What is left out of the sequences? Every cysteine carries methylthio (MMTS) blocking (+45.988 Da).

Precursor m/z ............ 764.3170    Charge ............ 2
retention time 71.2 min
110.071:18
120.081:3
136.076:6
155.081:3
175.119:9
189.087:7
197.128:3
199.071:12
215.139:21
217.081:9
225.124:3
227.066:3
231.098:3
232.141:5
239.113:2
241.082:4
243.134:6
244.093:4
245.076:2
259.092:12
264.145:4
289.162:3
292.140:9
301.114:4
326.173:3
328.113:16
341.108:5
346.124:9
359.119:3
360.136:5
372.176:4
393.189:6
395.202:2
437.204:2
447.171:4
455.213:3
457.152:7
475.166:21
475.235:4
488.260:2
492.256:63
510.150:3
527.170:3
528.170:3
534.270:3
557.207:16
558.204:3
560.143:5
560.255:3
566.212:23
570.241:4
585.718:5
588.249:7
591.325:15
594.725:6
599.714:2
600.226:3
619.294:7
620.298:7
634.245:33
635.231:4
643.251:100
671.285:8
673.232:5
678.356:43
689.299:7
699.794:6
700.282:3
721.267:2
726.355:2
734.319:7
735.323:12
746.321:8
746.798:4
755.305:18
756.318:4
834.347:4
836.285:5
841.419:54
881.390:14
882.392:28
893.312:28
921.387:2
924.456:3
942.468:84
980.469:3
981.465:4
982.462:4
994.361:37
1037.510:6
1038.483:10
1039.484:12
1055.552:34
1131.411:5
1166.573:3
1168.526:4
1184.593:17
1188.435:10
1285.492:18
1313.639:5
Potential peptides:
1) ELPGHTGYLSCCR | 99%
Modified residues: only the fixed ones
Molecular formula: C62H98N18O19S4
Theoretical neutral mass: 1526.6138 Da
Precursor mass error: +3.7 ppm
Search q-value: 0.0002
Peak annotations: 110.071 = immonium H | 136.076 = immonium Y | 175.119 = y1 | 215.139 = a2 | 225.124 = b2-18 | 243.134 = b2 | 292.140 = internal-PGH | 393.189 = internal-PGHT | 534.270 = b5 | 557.207 = y9-18(2+) | 560.143 = y4 | 566.212 = y9(2+) | 585.718 = y10-18(2+) | 594.725 = y10(2+) | 634.245 = y11-18(2+) | 643.251 = y11(2+) | 673.232 = y5 | 699.794 = y12(2+) | 755.305 = precursor-18(2+) | 836.285 = y6 | 893.312 = y7 | 994.361 = y8 | 1037.510 = b10-18 | 1131.411 = y9 | 1188.435 = y10 | 1285.492 = y11

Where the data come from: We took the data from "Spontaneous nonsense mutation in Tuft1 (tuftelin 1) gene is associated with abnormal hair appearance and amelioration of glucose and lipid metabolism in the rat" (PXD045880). The specimen is from Rattus norvegicus. Conditions of this sample: strain: BXH6 recombinant inbred; material: liver; genotype: Tuft1 nonsense mutant. The protease used was trypsin. The peptide ions were fragmented by HCD; the mass spectrometer was Orbitrap Exploris 480.